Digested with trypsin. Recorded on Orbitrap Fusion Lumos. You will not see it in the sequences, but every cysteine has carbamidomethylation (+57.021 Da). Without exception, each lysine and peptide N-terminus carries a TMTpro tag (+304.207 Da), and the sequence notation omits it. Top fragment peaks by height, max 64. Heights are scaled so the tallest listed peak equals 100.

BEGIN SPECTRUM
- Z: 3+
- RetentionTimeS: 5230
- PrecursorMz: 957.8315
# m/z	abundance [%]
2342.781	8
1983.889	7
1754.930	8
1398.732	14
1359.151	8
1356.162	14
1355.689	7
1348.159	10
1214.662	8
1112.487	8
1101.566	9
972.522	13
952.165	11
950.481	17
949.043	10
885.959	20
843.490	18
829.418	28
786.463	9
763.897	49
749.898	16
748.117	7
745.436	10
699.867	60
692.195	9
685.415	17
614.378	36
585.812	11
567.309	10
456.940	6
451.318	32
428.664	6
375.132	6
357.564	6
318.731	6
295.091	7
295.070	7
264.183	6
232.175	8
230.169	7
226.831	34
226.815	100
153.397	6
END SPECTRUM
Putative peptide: FDRYNAVIDQMLEEGTAYK, 0.99
Elemental formula: C116[13C]14H201N27[15N]4O39S | Share of listed intensity explained: 54% | Bonds covered: 12 of 18 | Observed mass: 2870.473 Da
Marked peaks: 699.867 [b9++], 763.897 [b10++], 614.378 [y2+], 451.318 [y1+], 829.418 [b11++], 885.959 [b12++], 843.490 [y5+], 950.481 [b13++], 685.415 [y3+], 1398.732 [b9+], 972.522 [y6+], 585.812 [b7++], 952.165 [prec-NH3+++], 567.309 [b2+], 786.463 [y4+], 1101.566 [y7+], 1214.662 [y8+], 375.132 [internal-DQM]